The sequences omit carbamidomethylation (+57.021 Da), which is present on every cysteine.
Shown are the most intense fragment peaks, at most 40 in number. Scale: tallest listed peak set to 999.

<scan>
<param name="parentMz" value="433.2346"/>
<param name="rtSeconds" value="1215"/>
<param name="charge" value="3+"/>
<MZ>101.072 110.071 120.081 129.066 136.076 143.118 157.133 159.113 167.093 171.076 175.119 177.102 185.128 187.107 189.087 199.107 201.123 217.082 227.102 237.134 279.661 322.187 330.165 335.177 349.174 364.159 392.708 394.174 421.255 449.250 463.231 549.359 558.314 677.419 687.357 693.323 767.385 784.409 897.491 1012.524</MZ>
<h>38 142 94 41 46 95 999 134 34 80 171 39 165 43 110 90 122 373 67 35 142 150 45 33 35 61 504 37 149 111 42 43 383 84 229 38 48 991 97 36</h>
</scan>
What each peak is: a2 157.133; y6 784.409; y6²⁺ 392.708; y4 558.314; int TD 217.082; y5 687.357; y1 175.119; b2 185.128; y2 322.187; y3 421.255; Imm-H 110.071; y4²⁺ 279.661; y7²⁺ 449.250; int TD-CO 189.087; y7 897.491; Imm-F 120.081; int PE-CO 199.107; int PE 227.102; int PEH 364.159; y6-NH3 767.385; int ITD 330.165; int PEHV 463.231; y8 1012.524; int HV 237.134; y5-H2O²⁺ 335.177
Sequence: AITDLPEHVFR
Certainty: 99%
Mods: none
Calculated mass: 1296.6826 Da
Intensity explained: 85%
Bond coverage: 9 of 10
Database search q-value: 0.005
Termini: one end was not made by the enzyme

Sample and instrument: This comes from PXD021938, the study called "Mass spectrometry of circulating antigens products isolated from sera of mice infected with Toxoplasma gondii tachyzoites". Protein digestion was performed with trypsin. Analysis was carried out on Q Exactive HF.